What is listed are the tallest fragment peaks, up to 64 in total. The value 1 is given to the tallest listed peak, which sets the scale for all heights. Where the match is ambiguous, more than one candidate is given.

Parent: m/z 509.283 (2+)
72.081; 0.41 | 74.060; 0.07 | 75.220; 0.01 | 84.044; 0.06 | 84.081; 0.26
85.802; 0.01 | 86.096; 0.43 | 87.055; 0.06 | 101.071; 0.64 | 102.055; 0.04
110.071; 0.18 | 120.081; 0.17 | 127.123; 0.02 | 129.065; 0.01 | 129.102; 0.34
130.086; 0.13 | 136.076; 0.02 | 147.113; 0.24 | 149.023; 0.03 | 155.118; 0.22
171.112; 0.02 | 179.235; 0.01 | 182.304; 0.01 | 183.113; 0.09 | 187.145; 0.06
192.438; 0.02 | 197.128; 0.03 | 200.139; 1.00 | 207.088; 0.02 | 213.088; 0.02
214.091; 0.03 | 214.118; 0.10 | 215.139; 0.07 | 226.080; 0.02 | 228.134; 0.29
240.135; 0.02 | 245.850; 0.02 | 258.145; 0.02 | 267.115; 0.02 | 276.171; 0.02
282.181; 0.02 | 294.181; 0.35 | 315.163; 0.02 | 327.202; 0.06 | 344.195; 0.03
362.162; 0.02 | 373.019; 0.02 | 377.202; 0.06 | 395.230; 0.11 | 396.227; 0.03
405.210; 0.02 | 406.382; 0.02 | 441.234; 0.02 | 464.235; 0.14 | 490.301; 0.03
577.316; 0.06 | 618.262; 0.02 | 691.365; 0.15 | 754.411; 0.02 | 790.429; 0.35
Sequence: (cam)-AVVNISTEK, probability 0.85
Chemical formula: C43H76N12O16; Monoisotopic mass: 1016.5502 Da; Share of listed intensity explained: 73%; Bonds covered: 7 of 8; Observed mass: 1016.551 Da; Order not fixed by the main ion series: T7-E8
Fragment annotation:
- 147.113: y1
- 377.202: y3
- 464.235: y4
- 577.316: y5
- 691.365: y6
- 790.429: y7
- 129.065: b1
- 228.134: b2
- 327.202: b3
- 129.102: y1-18
- 130.086: y1-17
- 258.145: y2-18
- 101.071: a1
- 200.139: a2
- 214.118: int(VN)
- 315.163: int(NIS)
- 72.081: immonium V
- 74.060: immonium T
- 84.044: immonium E-18
- 84.081: immonium K-17
- 86.096: immonium L/I
- 87.055: immonium N
- 102.055: immonium E

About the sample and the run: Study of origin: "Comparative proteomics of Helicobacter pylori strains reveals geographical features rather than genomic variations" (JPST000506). Conditions of this sample: organism: Helicobacter pylori. Proteins were subjected to digestion with trypsin.